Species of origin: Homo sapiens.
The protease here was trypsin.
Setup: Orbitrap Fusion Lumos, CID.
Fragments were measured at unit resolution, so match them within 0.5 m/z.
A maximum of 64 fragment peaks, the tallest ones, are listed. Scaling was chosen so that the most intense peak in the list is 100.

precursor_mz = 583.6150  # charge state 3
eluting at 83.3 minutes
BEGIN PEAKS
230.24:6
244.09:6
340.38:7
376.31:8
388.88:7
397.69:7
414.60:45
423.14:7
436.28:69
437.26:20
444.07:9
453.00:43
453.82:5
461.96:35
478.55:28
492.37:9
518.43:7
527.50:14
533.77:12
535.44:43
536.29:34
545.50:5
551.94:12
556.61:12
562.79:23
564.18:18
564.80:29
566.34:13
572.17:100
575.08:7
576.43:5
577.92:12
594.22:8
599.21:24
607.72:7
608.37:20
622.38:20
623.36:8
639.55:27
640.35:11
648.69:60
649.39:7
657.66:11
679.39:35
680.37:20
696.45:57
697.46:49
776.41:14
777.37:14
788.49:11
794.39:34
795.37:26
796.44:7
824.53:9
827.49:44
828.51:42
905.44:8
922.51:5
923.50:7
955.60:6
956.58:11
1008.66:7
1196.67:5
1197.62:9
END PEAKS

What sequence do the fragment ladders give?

Precursor: m/z 583.6150; charge: 3+; neutral mass: 1747.823 Da.

y ladder as read from the C-terminus, with water plus a proton (19.018) as the base:
y? 436.28: +417.26 = an open gap
y? 535.44: +99.16 = V
y? 622.38: +86.94 = S
y? 679.39: +57.01 = G
y? 794.39: +115.00 = D
y? 922.51: +128.12 = Q
Delta mass, final y ion to intact peptide (MH+): 826.32 = an open gap

The b ions, taken from the N-terminus, build up from a proton (1.007):
b2 492.37: +491.36 = a gap consistent with D + F, or D + M(+15.99), or M + M, or V + Y, after taking off the terminal +229.16
b3 639.55: +147.18 = F
b4 696.45: +56.90 = G
b5 827.49: +131.04 = M
b6 955.60: +128.11 = Q

These singly charged ions give only part of the sequence: {491.36}FGMQDGSV{417.26}.

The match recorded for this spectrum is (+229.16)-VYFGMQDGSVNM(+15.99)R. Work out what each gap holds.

491.36: (+229.16)-VY, 491.295 by calculation
417.26: NM(+15.99)R, 417.179 by calculation
Whole peptide: calculated 1747.822 Da, measured 1747.823.

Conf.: 99%
Marked peaks: 340.38 is y6²⁺ | 388.88 is y7-H2O²⁺ | 397.69 is y7²⁺ | 436.28 is y3 | 437.26 is y3 M+1 | 461.96 is y8²⁺ | 478.55 is b6²⁺ | 492.37 is b2 | 527.50 is y9²⁺ | 535.44 is y4 | 564.18 is b8²⁺ | 577.92 is p-H2O³⁺ | 622.38 is y5 | 623.36 is y5 M+1 | 639.55 is b3 | 657.66 is b10²⁺ | 679.39 is y6 | 680.37 is y6 M+1 | 696.45 is b4 | 776.41 is y7-H2O | 794.39 is y7 | 827.49 is b5 | 905.44 is y8-NH3 | 922.51 is y8 | 955.60 is b6 | 1196.67 is b9-H2O | 1197.62 is b9-NH3